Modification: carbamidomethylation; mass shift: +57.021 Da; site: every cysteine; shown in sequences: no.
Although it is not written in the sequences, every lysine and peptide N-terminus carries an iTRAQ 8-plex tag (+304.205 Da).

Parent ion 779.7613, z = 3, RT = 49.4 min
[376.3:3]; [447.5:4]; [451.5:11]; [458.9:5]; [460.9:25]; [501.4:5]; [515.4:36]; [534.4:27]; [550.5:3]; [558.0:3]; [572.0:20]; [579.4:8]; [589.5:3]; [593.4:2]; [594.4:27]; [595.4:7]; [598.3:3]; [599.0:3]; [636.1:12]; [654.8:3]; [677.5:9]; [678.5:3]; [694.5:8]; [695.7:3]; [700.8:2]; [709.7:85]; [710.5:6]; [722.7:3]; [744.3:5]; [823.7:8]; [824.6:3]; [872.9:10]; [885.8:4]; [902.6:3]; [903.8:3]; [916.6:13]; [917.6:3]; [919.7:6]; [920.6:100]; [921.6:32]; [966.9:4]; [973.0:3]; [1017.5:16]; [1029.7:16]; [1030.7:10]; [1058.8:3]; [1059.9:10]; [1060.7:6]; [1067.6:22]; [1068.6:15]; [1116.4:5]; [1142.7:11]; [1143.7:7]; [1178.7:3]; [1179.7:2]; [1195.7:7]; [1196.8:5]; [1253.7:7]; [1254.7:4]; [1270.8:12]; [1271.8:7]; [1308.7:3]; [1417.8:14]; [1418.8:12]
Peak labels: y1 = 451.5, y2 = 579.4, y3 = 694.5, y4 = 823.7, y5 = 920.6, y5^2 = 460.9, y6 = 1067.6, y6^2 = 534.4, y7 = 1195.7, y8 = 1308.7, y12^2 = 872.9, b1 = 376.3, b2 = 447.5, b3 = 594.4, b6 = 916.6, b7 = 1029.7, b7^2 = 515.4, b8 = 1142.7, b8^2 = 572.0, b9 = 1270.8, b9^2 = 636.1, b10 = 1417.8, b10^2 = 709.7, y3-NH3 = 677.5, y5-H2O = 902.6, y7-NH3 = 1178.7, b3+i = 595.4, y3-NH3+i = 678.5, y4+i = 824.6, b6+i = 917.6, y5+i = 921.6, b7+i = 1030.7, y6+i = 1068.6, b8+i = 1143.7, y7-NH3+i = 1179.7, y7+i = 1196.8, b9+i = 1271.8, b10+i = 1418.8
Suggested sequence: AAM[+15.9949]PPQIIQFPEDQK
Conf.: 99%
Modifications: oxidation on M3
Chemical formula: C91[13C]14H169N25[15N]2O30S
Calculated monoisotopic mass: 2336.2660 Da
Matched intensity: 83%
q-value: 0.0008
Protein match: Myosin light chain kinase, smooth muscle (Mylk, D3ZFU9)
Order not shown by the fragments: P4-Q6

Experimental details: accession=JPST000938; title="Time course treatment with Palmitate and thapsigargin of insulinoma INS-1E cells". Sample organism: Rattus rattus. Conditions of this sample: material: INS-1E insulinoma cells; strain: INS-1E. Digestion protease: trypsin. Instrument used: LTQ Orbitrap Velos. Fragmentation used: CID. Fragment m/z values are accurate only to about 0.5.